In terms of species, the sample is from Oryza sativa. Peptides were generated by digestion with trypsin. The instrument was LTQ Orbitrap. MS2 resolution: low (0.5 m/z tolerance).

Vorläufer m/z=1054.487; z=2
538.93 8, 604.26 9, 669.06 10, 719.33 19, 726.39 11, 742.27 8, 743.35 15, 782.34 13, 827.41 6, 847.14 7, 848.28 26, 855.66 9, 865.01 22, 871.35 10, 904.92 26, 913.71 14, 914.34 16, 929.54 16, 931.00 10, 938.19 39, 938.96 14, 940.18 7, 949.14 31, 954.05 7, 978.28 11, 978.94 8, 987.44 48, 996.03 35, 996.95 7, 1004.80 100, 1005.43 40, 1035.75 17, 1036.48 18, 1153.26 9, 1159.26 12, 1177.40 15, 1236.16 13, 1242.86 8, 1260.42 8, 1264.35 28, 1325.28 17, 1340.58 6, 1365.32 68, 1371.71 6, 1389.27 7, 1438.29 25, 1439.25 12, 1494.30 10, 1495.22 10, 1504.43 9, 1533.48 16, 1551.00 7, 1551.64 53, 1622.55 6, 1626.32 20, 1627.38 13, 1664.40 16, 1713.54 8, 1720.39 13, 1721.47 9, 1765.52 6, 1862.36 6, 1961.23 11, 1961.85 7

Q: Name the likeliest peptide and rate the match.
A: DNLTLWTSDLTEDGGDEVK
Confidence: 0.99

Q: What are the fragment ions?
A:
- y6, 604.26
- y7, 719.33
- y8, 848.28
- y9, 949.14
- y11, 1177.40
- y12, 1264.35
- y13, 1365.32
- y14, 1551.64
- y16, 1765.52
- b6, 743.35
- b11, 1260.42
- b13, 1504.43
- b18, 1961.85
- b6-NH3, 726.39
- b7-NH3, 827.41
- b8-NH3, 914.34
- b12-H2O, 1371.71
- b10 or y11-H2O, 1159.26
- y14-H2O or a14, 1533.48

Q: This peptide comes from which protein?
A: 14-3-3-like protein GF14-C (GF14C, Q6ZKC0), residues 227 to 245.

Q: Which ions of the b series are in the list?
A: b6, b11, b13 and b18.

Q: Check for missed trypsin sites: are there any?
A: No, none.

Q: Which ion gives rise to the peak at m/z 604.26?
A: The ion observed at m/z 604.26 is y6. It represents the last 6 residues (GGDEVK), charge 1+.